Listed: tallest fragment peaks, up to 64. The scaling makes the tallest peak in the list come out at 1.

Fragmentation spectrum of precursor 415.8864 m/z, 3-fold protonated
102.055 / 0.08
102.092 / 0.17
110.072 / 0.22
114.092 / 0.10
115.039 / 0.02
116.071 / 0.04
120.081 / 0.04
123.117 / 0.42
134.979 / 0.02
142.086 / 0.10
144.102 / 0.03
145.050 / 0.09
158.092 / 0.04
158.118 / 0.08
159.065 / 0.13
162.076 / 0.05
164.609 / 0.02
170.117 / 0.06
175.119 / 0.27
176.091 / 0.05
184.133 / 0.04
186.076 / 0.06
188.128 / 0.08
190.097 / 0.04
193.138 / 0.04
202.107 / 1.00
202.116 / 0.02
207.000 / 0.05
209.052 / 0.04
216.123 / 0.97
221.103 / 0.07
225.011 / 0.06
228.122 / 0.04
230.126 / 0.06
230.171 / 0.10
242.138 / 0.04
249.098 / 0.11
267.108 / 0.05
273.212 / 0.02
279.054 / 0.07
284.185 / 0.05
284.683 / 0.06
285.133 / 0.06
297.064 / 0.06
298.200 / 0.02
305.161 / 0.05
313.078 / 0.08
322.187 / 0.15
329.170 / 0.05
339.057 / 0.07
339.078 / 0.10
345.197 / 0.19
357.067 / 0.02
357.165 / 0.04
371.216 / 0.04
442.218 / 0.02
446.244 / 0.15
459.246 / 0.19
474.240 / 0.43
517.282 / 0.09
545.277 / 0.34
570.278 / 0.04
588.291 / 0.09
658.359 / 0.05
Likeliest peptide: [+229.1629]-DEAIEHFR
ID confidence: very strong
Calculated monoisotopic mass: 1244.6352 Da
Explained intensity: 35%
Bond coverage: 7 of 7
Protein: Complex I intermediate-associated protein 30, mitochondrial (Ndufaf1, Q9CWX2)
Position in protein: 89-96
Precursor neutral mass: 1244.637 Da
Fragment assignments:
y1: 175.119
y2: 322.187
y3: 459.246
y3++: 230.126
y4: 588.291
b1: 345.197
b2: 474.240
b3: 545.277
b4: 658.359
y1-NH3: 158.092
y2-NH3: 305.161
y3-NH3: 442.218
y4-H2O: 570.278
a2: 446.244
a3: 517.282
imm(E): 102.055
imm(H): 110.072
imm(F): 120.081
tag ion: 230.171

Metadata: Sampled organism(s): Mus musculus. The sample: strain: C57BL/6 background; material: tibialis anterior muscle; health: mixed: healthy and Duchenne muscular dystrophy models; multiplexed genotypes: wild type, mdx, mdx52 (3 mice each); fraction: IEF fraction 55. enzyme=trypsin. MS2 spectra: HCD, acquired on Q Exactive.